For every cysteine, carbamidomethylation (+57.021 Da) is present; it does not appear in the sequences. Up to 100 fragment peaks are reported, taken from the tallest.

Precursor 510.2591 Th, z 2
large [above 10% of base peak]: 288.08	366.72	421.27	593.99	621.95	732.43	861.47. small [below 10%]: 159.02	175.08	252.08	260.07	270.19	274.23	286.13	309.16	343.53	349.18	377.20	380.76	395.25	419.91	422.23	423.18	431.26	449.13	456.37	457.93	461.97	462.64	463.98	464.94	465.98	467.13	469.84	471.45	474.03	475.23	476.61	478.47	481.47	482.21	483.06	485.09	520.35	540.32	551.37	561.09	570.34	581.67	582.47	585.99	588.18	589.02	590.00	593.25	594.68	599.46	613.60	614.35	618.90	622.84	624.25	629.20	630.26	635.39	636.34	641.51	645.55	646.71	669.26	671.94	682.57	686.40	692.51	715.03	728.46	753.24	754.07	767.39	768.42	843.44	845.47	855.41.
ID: SAEPS[Formyl]VFVR
Probability correct: 90%
Formula: C45H70N12O15
Monoisotopic mass: 1018.5084 Da
Error: -4.6 ppm
Matched intensity: 49%
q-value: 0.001
Ion assignments: 159.02 b(2); 175.08 y(1); 274.23 y(2); 288.08 b(3); 366.72 y(6)(2+); 421.27 y(3); 431.26 y(7)(2+); 635.39 y(5); 636.34 y(5)+i; 732.43 y(6); 843.44 y(7)-18; 861.47 y(7)

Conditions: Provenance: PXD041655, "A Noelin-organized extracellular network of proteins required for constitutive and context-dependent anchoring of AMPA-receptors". Organisms in this study: Mus musculus and Rattus norvegicus. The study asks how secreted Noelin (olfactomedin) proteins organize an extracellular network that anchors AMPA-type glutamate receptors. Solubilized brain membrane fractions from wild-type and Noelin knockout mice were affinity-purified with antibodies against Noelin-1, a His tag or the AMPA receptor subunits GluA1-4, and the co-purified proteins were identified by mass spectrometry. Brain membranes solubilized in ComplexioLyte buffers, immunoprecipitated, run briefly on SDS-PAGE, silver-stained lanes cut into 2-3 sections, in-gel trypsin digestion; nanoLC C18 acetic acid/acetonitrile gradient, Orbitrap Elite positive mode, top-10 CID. Sample conditions: method: Orbitrap Elite, nanoLC-MS/MS, CID top-10, positive; genotype: wild type; treatment: affinity purification with anti-His-tag antibody. Proteolytic enzyme: trypsin. The fragments were produced by CID. Fragment masses are of low resolution, good to about 0.5 m/z.